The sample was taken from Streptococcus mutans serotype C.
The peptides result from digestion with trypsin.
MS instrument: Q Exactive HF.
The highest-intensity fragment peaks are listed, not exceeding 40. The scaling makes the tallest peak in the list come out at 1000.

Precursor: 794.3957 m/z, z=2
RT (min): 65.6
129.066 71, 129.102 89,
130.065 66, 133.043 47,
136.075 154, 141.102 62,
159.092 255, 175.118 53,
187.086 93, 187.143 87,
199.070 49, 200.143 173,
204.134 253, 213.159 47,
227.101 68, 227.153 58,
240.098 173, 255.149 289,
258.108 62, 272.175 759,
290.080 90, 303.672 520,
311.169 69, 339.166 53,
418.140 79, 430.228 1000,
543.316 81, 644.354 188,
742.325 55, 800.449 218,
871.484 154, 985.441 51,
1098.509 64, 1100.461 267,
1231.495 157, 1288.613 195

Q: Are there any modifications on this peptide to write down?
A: Yes. Reportable: carbamidomethylation on C3.

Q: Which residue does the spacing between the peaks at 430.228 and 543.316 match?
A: Peak-to-peak difference 113.088; matches leucine or isoleucine (L/I), residue mass 113.084.

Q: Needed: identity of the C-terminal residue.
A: Lysine (K).

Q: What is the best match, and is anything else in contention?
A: WIC[+57.0215]EQAGVTLPEGK (secure)

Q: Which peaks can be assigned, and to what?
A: 129.066 -> internal-AG, 129.102 -> y1-H2O, 133.043 -> imm. C(cam), 159.092 -> imm. W, 204.134 -> y2, 227.101 -> internal-PE, 240.098 -> internal-EQ-H2O, 258.108 -> internal-EQ, 272.175 -> a2, 290.080 -> internal-C[+57.0215]E, 418.140 -> internal-C[+57.0215]EQ, 430.228 -> y4, 543.316 -> y5, 644.354 -> y6, 800.449 -> y8, 871.484 -> y9, 1288.613 -> y12

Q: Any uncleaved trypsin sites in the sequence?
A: None.

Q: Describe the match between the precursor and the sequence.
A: Calculated m/z 794.3954 implies an error of +0.4 ppm.

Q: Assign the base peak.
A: The ion observed at m/z 430.228 is y4. It represents the last 4 residues (PEGK), charge 1+.